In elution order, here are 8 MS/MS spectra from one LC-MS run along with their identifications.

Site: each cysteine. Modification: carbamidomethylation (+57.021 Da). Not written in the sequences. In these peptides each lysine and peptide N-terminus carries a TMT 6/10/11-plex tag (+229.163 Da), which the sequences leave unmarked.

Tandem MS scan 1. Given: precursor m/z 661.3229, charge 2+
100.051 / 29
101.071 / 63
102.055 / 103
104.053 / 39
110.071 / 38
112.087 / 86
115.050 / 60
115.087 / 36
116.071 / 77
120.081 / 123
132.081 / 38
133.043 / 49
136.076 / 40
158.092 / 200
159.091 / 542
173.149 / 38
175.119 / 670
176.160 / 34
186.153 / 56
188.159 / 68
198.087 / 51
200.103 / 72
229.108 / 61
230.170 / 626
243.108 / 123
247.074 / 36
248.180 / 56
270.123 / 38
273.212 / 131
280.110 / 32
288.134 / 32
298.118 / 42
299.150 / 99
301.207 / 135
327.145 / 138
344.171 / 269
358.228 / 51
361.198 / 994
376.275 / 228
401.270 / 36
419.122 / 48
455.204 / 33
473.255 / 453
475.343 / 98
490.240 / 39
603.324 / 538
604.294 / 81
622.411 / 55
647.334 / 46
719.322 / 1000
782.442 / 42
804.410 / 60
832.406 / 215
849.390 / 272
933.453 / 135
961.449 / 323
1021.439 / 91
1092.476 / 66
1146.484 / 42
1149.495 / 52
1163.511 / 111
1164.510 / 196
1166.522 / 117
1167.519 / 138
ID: AGDMDLEWR
P(correct): 0.99
Other possibilities: nothing close
Matched peaks: b_5 = 719.32; y_2 = 361.20; y_1 = 175.12; tag ion = 230.17; W immonium = 159.09; y_4 = 603.32; b_3 = 473.26; b_7 = 961.45; y_6 = 849.39; y_2-NH3 = 344.17; b_6 = 832.41; y_1-NH3 = 158.09; a_7 = 933.45; b_1 = 301.21; a_1 = 273.21; E immonium = 102.06; y_8 = 1021.44; R-NH3 immonium = 112.09; b_4 = 604.29; a_6 = 804.41; b_2 = 358.23; int. GDMD = 419.12; y_3 = 490.24; M immonium = 104.05; int. DM = 247.07

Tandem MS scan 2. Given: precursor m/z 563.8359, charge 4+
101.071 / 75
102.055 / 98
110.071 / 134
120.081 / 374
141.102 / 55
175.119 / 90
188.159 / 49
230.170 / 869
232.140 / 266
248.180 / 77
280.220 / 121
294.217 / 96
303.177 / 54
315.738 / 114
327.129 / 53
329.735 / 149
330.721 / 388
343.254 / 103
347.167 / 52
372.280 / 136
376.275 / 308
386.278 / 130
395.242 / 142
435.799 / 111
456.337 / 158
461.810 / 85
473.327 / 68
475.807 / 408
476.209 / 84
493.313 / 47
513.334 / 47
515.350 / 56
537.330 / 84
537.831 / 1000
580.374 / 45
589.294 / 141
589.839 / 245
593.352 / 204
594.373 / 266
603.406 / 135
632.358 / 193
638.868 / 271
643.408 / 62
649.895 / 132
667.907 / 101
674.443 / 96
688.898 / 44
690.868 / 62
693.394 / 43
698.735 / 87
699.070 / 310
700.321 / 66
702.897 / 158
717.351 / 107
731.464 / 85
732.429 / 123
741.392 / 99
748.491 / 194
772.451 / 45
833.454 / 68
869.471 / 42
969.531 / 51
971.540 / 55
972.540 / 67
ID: KALTSDIFEEQRK
P(correct): 0.99
Other possibilities: nothing close
Matched peaks: b_6(2+) = 537.83; tag ion = 230.17; y_3(2+) = 330.72; F immonium = 120.08; y_1 = 376.28; b_7(2+) = 594.37; y_7(2+) = 589.84; b_2(2+) = 329.74; y_4(2+) = 395.24; b_3(2+) = 386.28; b_9(2+) = 732.43; b_8(2+) = 667.91; y_10(2+) = 741.39; E immonium = 102.06; b_1(2+) = 294.22; Q immonium = 101.07; y_12(2+) = 833.45; y_9(2+) = 690.87; y_3-NH3 = 643.41; y_2-NH3 = 515.35; y_4-NH3 = 772.45

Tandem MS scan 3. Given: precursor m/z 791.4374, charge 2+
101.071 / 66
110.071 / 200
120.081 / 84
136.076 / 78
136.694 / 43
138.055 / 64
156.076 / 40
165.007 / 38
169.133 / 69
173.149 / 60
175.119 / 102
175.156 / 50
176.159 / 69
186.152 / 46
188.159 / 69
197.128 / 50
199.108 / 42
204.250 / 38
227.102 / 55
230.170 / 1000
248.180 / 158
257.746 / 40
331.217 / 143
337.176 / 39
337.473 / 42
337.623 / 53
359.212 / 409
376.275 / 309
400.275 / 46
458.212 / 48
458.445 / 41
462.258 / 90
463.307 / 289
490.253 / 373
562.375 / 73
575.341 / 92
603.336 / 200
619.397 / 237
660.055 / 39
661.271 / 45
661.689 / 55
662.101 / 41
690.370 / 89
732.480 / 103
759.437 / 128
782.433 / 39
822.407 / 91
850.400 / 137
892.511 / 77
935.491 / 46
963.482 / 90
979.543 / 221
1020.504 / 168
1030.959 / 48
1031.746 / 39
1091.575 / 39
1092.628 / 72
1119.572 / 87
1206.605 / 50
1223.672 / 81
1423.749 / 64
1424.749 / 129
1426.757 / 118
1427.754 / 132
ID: EMISCLGVSK
P(correct): 0.99
Other possibilities: nothing close
Matched peaks: tag ion = 230.17; b_1 = 359.21; b_2 = 490.25; y_1 = 376.28; y_2 = 463.31; y_4 = 619.40; y_7 = 979.54; b_3 = 603.34; b_7 = 1020.50; a_1 = 331.22; b_5 = 850.40; y_5 = 732.48; a_3 = 575.34; a_5 = 822.41; b_6 = 963.48; a_2 = 462.26; b_4 = 690.37; b_8 = 1119.57; y_9 = 1223.67; y_6 = 892.51; y_3 = 562.38; y_8 = 1092.63; b_9 = 1206.61; a_6 = 935.49; precursor-H2O(2+) = 782.43; a_8 = 1091.58

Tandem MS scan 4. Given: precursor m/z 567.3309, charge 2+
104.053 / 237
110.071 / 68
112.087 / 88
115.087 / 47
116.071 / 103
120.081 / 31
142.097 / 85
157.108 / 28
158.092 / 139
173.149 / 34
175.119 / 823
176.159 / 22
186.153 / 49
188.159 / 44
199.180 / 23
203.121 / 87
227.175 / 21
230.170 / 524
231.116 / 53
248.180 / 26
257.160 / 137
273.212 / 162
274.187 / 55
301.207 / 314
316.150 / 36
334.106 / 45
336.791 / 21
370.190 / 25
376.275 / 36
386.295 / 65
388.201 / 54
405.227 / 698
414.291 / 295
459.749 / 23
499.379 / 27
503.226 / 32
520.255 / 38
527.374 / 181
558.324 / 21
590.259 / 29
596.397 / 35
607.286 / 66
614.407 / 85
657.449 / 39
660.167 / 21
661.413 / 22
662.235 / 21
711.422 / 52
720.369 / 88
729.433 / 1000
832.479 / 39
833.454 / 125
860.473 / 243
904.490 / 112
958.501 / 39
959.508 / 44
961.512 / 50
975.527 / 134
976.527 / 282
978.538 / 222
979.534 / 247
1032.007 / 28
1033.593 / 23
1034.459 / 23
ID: ALLSDMVR
P(correct): 0.99
Other possibilities: nothing close
Matched peaks: b_5 = 729.43; y_1 = 175.12; y_3 = 405.23; tag ion = 230.17; b_1 = 301.21; b_2 = 414.29; b_6 = 860.47; M immonium = 104.05; b_3 = 527.37; a_1 = 273.21; y_1-NH3 = 158.09; y_2-NH3 = 257.16; y_7 = 833.45; y_6 = 720.37; R-NH3 immonium = 112.09; int. MV-CO = 203.12; b_4 = 614.41; y_5 = 607.29; a_2 = 386.30; y_2 = 274.19; y_3-NH3 = 388.20; int. MV = 231.12; b_5-H2O = 711.42; int. SDM = 334.11; a_6 = 832.48; y_4 = 520.26; int. LSD = 316.15; b_4-H2O = 596.40; y_4-NH3 = 503.23; y_5-NH3 = 590.26; y_1-H2O = 157.11; a_3 = 499.38; int. LL-CO = 199.18; int. LL = 227.18; precursor-H2O(2+) = 558.32

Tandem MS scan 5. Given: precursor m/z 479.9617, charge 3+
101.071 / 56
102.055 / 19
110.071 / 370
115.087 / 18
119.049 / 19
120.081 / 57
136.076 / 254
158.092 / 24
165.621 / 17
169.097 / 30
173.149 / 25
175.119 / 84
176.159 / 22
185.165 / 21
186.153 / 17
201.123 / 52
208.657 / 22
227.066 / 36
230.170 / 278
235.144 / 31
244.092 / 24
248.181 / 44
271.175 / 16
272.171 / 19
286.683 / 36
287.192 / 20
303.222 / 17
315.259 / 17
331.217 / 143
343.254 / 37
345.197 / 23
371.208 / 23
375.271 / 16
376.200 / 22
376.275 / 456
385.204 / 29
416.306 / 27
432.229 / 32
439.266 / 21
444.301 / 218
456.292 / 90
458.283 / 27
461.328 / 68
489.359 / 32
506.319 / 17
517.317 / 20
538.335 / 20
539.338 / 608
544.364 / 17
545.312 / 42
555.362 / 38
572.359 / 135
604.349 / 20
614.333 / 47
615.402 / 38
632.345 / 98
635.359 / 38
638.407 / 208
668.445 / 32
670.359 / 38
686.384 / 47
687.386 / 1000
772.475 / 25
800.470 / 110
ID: TLQDIVYK
P(correct): 0.99
Other possibilities: nothing close
Matched peaks: b_4 = 687.39; y_2 = 539.34; y_1 = 376.28; tag ion = 230.17; Y immonium = 136.08; b_2 = 444.30; y_3 = 638.41; b_1 = 331.22; b_3 = 572.36; b_5 = 800.47; Q immonium = 101.07; b_4-NH3 = 670.36; a_2 = 416.31; a_5 = 772.48; int. QD = 244.09; a_1 = 303.22; a_3 = 544.36

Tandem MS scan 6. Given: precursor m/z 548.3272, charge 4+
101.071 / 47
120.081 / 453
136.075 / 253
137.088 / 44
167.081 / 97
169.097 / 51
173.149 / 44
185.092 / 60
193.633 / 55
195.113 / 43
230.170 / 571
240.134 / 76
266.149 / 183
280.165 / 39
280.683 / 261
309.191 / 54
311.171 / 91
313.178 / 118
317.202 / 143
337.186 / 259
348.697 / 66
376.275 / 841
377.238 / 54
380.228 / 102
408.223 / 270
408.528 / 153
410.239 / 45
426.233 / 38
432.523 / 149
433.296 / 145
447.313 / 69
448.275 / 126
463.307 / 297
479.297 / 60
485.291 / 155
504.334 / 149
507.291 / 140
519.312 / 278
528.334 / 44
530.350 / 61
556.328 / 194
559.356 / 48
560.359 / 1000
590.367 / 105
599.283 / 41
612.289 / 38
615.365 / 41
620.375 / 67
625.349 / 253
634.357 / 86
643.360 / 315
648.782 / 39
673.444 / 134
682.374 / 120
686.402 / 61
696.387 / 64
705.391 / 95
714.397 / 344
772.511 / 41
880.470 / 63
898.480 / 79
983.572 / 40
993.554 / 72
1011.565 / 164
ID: SPAASAPSLPPAAAVLPSK
P(correct): 0.99
Other possibilities: nothing close
Matched peaks: y_3 = 560.36; y_1 = 376.28; tag ion = 230.17; b_6 = 714.40; b_5 = 643.36; y_2 = 463.31; int. PPAAA = 408.22; y_3(2+) = 280.68; int. PPAA = 337.19; b_5-H2O = 625.35; b_4 = 556.33; int. PPA = 266.15; b_9 = 1011.57; b_3 = 485.29; b_1 = 317.20; int. PPAAAV = 507.29; y_4 = 673.44; y_10(2+) = 590.37; int. PS-H2O = 167.08; int. PAAA = 311.17; b_8 = 898.48; int. PAA = 240.13; b_9-H2O = 993.55; b_6-H2O = 696.39; b_8-H2O = 880.47; a_6 = 686.40; int. PS = 185.09; int. PA = 169.10; int. PAAAV = 410.24; a_4 = 528.33; int. PP = 195.11; a_5 = 615.37; y_5 = 772.51; a_9 = 983.57

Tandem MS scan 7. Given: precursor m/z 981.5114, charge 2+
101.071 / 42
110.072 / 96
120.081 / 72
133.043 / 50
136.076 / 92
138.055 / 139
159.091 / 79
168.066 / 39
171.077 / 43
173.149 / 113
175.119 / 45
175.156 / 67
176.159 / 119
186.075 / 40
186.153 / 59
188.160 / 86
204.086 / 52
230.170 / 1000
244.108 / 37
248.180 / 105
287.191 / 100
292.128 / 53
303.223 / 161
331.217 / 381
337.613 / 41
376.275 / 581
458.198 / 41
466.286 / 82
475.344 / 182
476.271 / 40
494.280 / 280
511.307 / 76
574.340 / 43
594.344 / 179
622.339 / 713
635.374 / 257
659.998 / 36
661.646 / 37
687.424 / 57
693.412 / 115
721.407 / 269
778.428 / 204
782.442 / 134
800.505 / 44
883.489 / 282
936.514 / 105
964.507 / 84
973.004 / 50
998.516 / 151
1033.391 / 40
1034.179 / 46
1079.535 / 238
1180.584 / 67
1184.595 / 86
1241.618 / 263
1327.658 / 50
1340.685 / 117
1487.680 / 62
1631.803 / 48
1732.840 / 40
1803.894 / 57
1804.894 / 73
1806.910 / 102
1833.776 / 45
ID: TYQVGWDTFCVK
P(correct): 0.99
Other possibilities: nothing close
Matched peaks: tag ion = 230.17; b_3 = 622.34; y_1 = 376.28; b_1 = 331.22; y_5 = 883.49; b_2 = 494.28; b_4 = 721.41; y_8 = 1241.62; y_3 = 635.37; b_7 = 1079.54; b_5 = 778.43; y_2 = 475.34; a_3 = 594.34; a_1 = 303.22; y_6 = 998.52; y_4 = 782.44; y_9 = 1340.69; a_4 = 693.41; a_6 = 936.51; Y immonium = 136.08; y_7 = 1184.60; b_6 = 964.51; a_2 = 466.29; W immonium = 159.09; F immonium = 120.08; b_8 = 1180.58; b_10 = 1487.68; int. YQ = 292.13; C(cam) immonium = 133.04; precursor-NH3(2+) = 973.00; b_9 = 1327.66; y_11 = 1631.80; Q immonium = 101.07; b_2-H2O = 476.27; int. GW = 244.11

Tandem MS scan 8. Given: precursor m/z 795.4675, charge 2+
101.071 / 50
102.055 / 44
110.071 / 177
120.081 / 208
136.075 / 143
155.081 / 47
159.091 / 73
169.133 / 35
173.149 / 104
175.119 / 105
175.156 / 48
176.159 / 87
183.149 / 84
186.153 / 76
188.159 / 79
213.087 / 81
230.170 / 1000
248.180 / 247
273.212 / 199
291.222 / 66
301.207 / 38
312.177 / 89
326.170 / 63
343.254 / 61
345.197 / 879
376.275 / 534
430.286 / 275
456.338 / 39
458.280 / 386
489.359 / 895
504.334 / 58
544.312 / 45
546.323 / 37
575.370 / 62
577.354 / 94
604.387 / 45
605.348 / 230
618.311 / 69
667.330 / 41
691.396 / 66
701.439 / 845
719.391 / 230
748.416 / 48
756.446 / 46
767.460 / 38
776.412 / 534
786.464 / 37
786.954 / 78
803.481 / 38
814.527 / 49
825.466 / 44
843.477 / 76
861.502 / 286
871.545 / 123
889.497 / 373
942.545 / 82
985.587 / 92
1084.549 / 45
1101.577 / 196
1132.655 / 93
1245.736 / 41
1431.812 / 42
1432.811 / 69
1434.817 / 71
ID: DIFNGLPDLK
P(correct): 0.99
Other possibilities: nothing close
Matched peaks: tag ion = 230.17; y_2 = 489.36; b_1 = 345.20; y_4 = 701.44; y_1 = 376.28; b_5 = 776.41; b_2 = 458.28; b_6 = 889.50; a_6 = 861.50; a_2 = 430.29; b_3 = 605.35; b_4 = 719.39; F immonium = 120.08; b_8 = 1101.58; y_6 = 871.55; a_3 = 577.35; y_8 = 1132.66; y_7 = 985.59; int. PD = 213.09; precursor-NH3(2+) = 786.95; a_4 = 691.40; int. LPD = 326.17; y_5 = 814.53; a_5 = 748.42; y_3 = 604.39; b_8-NH3 = 1084.55; y_9 = 1245.74; precursor-H2O(2+) = 786.46

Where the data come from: Sample from Mus musculus. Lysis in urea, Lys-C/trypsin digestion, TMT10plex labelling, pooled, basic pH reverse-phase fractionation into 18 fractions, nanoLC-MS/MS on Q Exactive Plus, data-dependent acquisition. Conditions of this sample: material: primary lung fibroblasts; tmt channels: control, hypoosmotic, hyperosmotic, low temperature, high temperature (duplicates) mixed in one run. The protein sample was treated with trypsin for digestion. Peptides were fragmented with HCD.